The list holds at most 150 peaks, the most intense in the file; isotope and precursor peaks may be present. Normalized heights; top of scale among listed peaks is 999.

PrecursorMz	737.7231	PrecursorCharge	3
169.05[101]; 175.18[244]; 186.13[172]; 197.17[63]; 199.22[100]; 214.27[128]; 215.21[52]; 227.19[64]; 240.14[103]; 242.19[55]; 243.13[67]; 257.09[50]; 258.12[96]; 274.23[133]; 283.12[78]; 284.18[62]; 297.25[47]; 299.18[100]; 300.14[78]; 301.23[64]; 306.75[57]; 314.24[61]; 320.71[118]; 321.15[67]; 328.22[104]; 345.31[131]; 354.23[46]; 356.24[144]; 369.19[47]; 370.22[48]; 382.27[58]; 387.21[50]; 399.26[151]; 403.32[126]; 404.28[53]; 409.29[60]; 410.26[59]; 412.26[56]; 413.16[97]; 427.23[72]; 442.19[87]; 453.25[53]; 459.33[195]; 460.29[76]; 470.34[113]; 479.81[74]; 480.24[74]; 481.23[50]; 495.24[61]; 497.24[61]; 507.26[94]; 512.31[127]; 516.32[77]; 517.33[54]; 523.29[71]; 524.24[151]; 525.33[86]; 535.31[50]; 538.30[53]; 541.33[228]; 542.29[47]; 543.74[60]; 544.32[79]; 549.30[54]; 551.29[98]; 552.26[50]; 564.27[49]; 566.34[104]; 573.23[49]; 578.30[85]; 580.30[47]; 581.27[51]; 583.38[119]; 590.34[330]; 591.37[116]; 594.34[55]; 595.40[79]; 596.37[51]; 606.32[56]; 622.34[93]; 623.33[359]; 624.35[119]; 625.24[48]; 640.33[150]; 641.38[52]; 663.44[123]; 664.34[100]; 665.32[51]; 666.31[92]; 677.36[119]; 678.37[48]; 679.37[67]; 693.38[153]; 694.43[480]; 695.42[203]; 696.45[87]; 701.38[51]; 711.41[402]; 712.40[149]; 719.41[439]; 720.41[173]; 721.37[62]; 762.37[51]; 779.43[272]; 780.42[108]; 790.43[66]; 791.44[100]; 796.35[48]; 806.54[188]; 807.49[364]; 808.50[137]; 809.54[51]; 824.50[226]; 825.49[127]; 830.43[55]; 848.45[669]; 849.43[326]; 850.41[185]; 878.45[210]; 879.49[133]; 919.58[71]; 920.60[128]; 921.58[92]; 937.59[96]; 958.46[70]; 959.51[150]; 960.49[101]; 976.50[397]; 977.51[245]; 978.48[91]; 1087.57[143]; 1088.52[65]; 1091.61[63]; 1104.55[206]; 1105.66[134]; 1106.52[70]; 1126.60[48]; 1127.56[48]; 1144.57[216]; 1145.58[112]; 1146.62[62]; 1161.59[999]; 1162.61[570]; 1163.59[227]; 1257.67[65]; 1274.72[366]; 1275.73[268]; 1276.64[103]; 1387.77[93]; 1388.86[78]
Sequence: QIANNVAIIIGQQEEMNAVR (prob. 99%)
Chemical formula: C93H159N29O31S
Bonds covered: 17 of 19
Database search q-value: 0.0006
Measured neutral mass: 2210.147 Da
Labelled peaks:
* 1161.59 = y10
* 848.45 = y7
* 1162.61 = y10+i
* 694.43 = y12^2
* 719.41 = y6
* 711.41 = b7
* 976.50 = y8
* 1274.72 = y11
* 807.49 = b8-NH3
* 623.33 = b6-NH3
* 590.34 = y5
* 849.43 = y7+i
* 1275.73 = y11+i
* 977.51 = y8+i
* 175.18 = y1
* 541.33 = b5
* 824.50 = b8
* 1144.57 = y10-NH3
* 1104.55 = y9
* 459.33 = y4
* 806.54 = b8-H2O
* 720.41 = y6+i
* 693.38 = b7-H2O
* 399.26 = a4
* 640.33 = b6
* 959.51 = y8-NH3
* 712.40 = b7+i
* 1087.57 = y9-NH3
* 808.50 = b8-NH3+i
* 1105.66 = y9+i
* 274.23 = y2
* 345.31 = y3
* 920.60 = b9-NH3
* 214.27 = a2 or b4^2
* 825.49 = b8+i
* 624.35 = b6-NH3+i
* 591.37 = y5+i
* 1145.58 = y10-NH3+i
* 328.22 = y3-NH3
* 960.49 = y8-NH3+i
* 937.59 = b9
* 1387.77 = y12
* 622.34 = b6-H2O
* 921.58 = b9-NH3+i
* 1388.86 = y12+i
* 460.29 = y4+i
* 427.23 = b4
* 523.29 = b5-H2O
* 919.58 = b9-H2O
* 958.46 = y8-H2O
* 1088.52 = y9-NH3+i
* 409.29 = b4-H2O
* 830.43 = y7-H2O
* 242.19 = b2
* 641.38 = b6+i
* 701.38 = y6-H2O
* 581.27 = y10^2
* 542.29 = b5+i

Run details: The specimen is from Chlamydomonas reinhardtii. Recorded for this sample: material: cells; genotype: expressing Venus-3xFLAG-tagged chloroplast protein; treatment: anti-FLAG affinity purification; medium: TP medium, air bubbling, 150 umol photons m-2 s-1 light; extract: FLAG pull-down eluate, in-gel tryptic digest. Proteolysis was carried out with trypsin. Spectrometer: Orbitrap Fusion Lumos. Fragment tolerance: 0.5 m/z.